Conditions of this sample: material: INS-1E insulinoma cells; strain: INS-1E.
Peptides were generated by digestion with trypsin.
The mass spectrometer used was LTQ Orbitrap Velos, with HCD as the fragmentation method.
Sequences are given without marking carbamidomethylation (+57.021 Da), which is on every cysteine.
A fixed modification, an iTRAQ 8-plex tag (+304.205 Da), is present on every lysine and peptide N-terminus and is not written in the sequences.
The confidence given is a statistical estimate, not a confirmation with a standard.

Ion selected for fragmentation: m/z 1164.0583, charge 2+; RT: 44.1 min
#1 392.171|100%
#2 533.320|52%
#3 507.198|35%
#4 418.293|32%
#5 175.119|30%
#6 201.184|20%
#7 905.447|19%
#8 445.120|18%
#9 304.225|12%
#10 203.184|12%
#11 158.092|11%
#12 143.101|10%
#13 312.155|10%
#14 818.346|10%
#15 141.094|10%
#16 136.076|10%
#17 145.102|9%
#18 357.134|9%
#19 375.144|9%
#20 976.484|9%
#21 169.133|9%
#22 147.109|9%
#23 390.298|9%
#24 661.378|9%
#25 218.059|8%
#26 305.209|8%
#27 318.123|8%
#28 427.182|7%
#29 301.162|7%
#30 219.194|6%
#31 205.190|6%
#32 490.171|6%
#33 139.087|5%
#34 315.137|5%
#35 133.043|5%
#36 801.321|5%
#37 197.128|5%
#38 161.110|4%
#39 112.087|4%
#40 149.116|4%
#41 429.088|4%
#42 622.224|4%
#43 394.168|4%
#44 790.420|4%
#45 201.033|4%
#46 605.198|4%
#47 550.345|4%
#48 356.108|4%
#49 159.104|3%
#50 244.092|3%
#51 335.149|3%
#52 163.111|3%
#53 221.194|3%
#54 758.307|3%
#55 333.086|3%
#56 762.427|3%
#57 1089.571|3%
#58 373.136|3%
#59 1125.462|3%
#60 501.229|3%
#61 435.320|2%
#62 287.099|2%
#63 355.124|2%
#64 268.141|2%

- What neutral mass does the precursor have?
  2326.102 Da, obtained as 2 × (m/z − 1.00728).

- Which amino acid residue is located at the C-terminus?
  Arginine, symbol R.

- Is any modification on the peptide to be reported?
  None to report.

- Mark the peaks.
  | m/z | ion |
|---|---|
| 392.171 | y3 |
| 533.320 | b2 |
| 507.198 | y4 |
| 418.293 | b1 |
| 175.119 | y1 |
| 905.447 | b5 |
| 158.092 | y1-17 |
| 312.155 | PVD internal |
| 818.346 | y7 |
| 136.076 | imm Y |
| 375.144 | y3-17 |
| 976.484 | b6 |
| 169.133 | PV-28 internal |
| 390.298 | a1 |
| 661.378 | b3 |
| 218.059 | GC internal |
| 305.209 | whole tag |
| 318.123 | y2-17 |
| 427.182 | PVDD internal |
| 490.171 | y4-17 |
| 133.043 | imm C(cam) |
| 801.321 | y7-17 |
| 197.128 | PV internal |
| 112.087 | imm R-17 |
| 622.224 | y5 |
| 790.420 | b4 |
| 605.198 | y5-17 |
| 244.092 | DQ internal |
| 335.149 | y2 |
| 333.086 | DGC internal |
| 762.427 | a4 |
| 1089.571 | b7 |
| 373.136 | DQE internal |
| 1125.462 | y10 |
| 355.124 | DQE-18 internal |

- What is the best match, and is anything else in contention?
  LDQEDALLGSYPVDDGCR (high, 99%)